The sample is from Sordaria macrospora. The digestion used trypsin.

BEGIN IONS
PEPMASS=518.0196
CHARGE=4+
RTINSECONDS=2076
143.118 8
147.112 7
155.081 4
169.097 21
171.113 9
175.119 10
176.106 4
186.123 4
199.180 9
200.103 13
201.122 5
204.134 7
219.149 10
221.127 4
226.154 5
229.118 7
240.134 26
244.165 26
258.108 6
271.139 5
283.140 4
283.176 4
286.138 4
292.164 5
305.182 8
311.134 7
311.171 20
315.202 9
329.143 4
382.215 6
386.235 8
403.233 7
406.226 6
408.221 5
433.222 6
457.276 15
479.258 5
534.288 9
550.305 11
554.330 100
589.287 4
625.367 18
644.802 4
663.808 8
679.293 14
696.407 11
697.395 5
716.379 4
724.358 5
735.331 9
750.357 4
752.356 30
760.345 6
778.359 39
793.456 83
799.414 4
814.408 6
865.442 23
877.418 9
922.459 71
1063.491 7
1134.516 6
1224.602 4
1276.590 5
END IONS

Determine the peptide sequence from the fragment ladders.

The uncharged mass of the precursor at m/z 518.0196 (4+) is 2068.049 Da.

y-ion ladder, read starting at the C-terminus, from H2O plus a proton (19.018):
y1 147.112: +128.094 = K
y2 244.165: +97.053 = P
y3 315.202: +71.037 = A
y4 386.235: +71.033 = A
y5 457.276: +71.041 = A
y6 554.330: +97.054 = P
y7 625.367: +71.037 = A
y8 696.407: +71.040 = A
y9 793.456: +97.049 = P
From the end of the y ladder to the whole peptide (MH+): 1275.60 = a gap, left open

The b ions, taken from the N-terminus, build up from a proton (1.007):
b2 292.164: +291.157 = a gap that could be K + Y
b 679.293: +387.129 = a gap, left open
b 778.359: +99.066 = V
b 877.418: +99.059 = V
b 1063.491: +186.073 = a gap that could be W, or A + D, or E + G
b 1134.516: +71.025 = A
b 1276.590: +142.074 = maybe A + A

Sequence with mass gaps: [291.157][387.129]VV[186.073]A[142.074]PAAPAAAPK.

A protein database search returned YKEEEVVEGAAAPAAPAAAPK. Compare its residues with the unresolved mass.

YK accounts for the 291.157 gap (calc. 291.158).
EEE accounts for the 387.129 gap (calc. 387.128).
EG accounts for the 186.073 gap (calc. 186.064).
AA accounts for the 142.074 gap (calc. 142.074).
Total: 2068.048 Da calculated, 2068.049 Da from the precursor.

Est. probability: 99%
Ion assignments: y1 = 147.112 | internal AP = 169.097 | internal GAA = 200.103 | internal EV-CO = 201.122 | y2-H2O = 226.154 | internal EV = 229.118 | internal AAP = 240.134 | y2 = 244.165 | internal EGA = 258.108 | internal GAAA = 271.139 | internal VEG = 286.138 | b2 = 292.164 | internal AAAP = 311.171 | y3 = 315.202 | internal EGAA = 329.143 | y4 = 386.235 | internal PAAPA = 408.221 | y5 = 457.276 | internal PAAPAA = 479.258 | y6 = 554.330 | y7 = 625.367 | b5 = 679.293 | y8 = 696.407 | b6-H2O = 760.345 | b6 = 778.359 | y9 = 793.456 | b7 = 877.418 | b9 = 1063.491 | b10 = 1134.516 | b12 = 1276.590